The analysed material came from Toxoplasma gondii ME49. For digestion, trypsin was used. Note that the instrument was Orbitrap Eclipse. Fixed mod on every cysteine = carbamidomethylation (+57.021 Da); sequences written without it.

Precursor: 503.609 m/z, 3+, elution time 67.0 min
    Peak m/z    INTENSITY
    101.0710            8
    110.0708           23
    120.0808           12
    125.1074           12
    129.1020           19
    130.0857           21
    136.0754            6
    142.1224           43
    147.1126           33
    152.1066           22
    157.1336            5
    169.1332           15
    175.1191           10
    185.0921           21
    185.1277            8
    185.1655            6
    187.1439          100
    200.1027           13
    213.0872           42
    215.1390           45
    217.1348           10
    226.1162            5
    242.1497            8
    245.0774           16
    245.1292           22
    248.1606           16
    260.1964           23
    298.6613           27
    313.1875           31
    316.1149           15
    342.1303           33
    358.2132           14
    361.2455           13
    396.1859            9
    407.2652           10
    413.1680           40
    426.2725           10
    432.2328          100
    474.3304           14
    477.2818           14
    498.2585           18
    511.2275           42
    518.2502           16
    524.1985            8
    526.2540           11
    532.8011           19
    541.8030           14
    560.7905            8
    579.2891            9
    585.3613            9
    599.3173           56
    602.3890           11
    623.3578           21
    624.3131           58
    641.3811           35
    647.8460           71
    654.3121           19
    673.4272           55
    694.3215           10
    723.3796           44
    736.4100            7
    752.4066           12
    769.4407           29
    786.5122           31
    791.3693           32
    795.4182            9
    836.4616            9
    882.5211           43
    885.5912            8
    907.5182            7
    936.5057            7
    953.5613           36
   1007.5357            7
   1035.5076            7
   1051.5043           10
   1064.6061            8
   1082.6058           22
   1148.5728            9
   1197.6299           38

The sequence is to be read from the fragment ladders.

Converting the precursor at m/z 503.609 (3+) to neutral mass gives 1507.805 Da.

The y-ion series, read from the C-terminus, with a start of 19.018 (water plus a proton):
y1 147.1126: +128.0948 = K
y2 260.1964: +113.0838 = L/I
y3 407.2652: +147.0688 = F
y5 641.3811: +234.1159 = perhaps A + Y, or F + S, or H + P (order unknown)
y6 769.4407: +128.0596 = Q
y7 882.5211: +113.0804 = L/I
y8 953.5613: +71.0402 = A
y9 1082.6058: +129.0445 = E
y10 1197.6299: +115.0241 = D
Between the last y ion and the whole peptide (MH+): 311.18 = a stretch that the mass alone does not identify

These steps get as far as (311.18 Da)DEALQ(234.1159 Da)FLK, leaving the gaps open. L stands for leucine or isoleucine, which have the same mass.

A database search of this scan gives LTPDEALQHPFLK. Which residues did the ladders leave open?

- LTP: calculated 311.185, observed 311.18
- HP: calculated 234.112, observed 234.1159
Calculated mass 1507.803 Da; observed 1507.805 Da.

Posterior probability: 99%
Annotated peaks:
101.0710,imm Q
110.0708,imm H
120.0808,imm F
129.1020,y1-18
130.0857,y1-17
147.1126,y1
187.1439,a2
215.1390,b2
260.1964,y2
313.1875,internal ALQ
316.1149,internal DEA
342.1303,internal PDE
358.2132,internal PFL
407.2652,y3
413.1680,internal PDEA
432.2328,y11^3
477.2818,y8^2
526.2540,internal PDEAL
532.8011,y9-18^2
541.8030,y9^2
599.3173,y10^2
641.3811,y5
647.8460,y11^2
654.3121,internal PDEALQ
752.4066,y6-17
769.4407,y6
882.5211,y7
953.5613,y8
1064.6061,y9-18
1082.6058,y9
1197.6299,y10